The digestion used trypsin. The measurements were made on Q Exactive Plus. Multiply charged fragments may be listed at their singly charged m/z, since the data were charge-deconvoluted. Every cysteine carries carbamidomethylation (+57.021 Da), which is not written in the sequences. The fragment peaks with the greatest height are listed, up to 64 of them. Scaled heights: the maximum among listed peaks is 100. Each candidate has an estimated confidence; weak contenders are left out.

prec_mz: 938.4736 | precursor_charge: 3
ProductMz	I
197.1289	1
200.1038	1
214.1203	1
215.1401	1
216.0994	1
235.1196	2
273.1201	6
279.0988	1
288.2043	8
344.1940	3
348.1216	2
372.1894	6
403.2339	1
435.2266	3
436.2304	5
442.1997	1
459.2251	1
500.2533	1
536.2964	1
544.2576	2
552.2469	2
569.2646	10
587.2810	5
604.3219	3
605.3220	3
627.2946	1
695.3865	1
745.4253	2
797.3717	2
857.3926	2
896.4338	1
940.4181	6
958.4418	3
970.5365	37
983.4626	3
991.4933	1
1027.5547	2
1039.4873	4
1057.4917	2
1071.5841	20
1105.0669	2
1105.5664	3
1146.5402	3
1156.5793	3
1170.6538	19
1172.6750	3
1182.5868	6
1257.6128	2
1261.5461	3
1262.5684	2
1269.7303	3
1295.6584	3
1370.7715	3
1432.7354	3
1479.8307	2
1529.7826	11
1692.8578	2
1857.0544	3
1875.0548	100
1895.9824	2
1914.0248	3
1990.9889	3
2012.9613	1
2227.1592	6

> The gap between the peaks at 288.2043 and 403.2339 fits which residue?
Observed difference: 115.0296. Matching residue: aspartate (D). Residue mass: 115.0269.

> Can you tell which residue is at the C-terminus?
The residue is arginine (R).

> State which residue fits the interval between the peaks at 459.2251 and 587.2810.
The residue mass of glutamine (Q) is 128.0586, which matches the gap of 128.0559.

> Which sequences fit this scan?
SANVSQPDTPFGGGQTVVTPQTQIDLR
Confidence in the match: 0.99
Lower-ranked matches: nothing close

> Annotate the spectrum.
y2 = 288.2043, y3 = 403.2339, y6 = 745.4253, y8 = 970.5365, y9 = 1071.5841, y9^2+ = 536.2964, y10 = 1170.6538, y11 = 1269.7303, y12 = 1370.7715, y18 = 1914.0248, y21 = 2227.1592, b3 = 273.1201, b4 = 372.1894, b5 = 459.2251, b6 = 587.2810, y21-18^2+ = 1105.0669, y21-17^2+ = 1105.5664, b5-17 = 442.1997, a4 = 344.1940, internal NV = 214.1203, internal SQ = 216.0994, internal PFGGGQ = 544.2576

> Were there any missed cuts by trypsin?
Missed sites: 0.

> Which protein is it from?
Flagellar P-ring protein (flgI, A0A6S5JIR8), residues 287 to 313.